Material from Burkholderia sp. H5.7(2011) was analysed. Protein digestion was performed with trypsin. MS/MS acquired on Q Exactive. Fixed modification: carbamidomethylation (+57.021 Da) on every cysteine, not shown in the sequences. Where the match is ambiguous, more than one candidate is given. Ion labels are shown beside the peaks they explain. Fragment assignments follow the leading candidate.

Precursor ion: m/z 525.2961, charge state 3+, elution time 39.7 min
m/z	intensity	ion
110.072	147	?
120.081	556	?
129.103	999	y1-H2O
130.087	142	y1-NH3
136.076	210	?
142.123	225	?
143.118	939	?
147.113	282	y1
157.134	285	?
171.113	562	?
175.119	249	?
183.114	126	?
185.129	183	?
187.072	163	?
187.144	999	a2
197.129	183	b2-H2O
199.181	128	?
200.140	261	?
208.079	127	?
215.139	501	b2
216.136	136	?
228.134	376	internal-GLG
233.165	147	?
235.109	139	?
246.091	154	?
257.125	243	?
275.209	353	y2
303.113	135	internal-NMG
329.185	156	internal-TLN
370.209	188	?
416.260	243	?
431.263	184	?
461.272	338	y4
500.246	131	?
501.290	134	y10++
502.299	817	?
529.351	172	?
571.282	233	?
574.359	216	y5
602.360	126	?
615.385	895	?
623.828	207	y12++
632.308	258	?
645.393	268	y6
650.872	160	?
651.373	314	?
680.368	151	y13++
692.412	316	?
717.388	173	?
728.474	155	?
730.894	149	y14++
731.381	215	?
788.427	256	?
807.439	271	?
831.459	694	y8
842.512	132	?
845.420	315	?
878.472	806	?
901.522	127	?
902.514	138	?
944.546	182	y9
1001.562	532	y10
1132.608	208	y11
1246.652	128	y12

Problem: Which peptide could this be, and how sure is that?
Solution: {"ITLNMGLGEAIADKK": 0.99}
Further peaks fit a co-eluting peptide: SKMVEGVNILANAVK (3+), giving b2 216.136, y4 431.263, y5 502.299, y6 615.385, b6 632.308, b7 731.381, y8 842.512, b8 845.420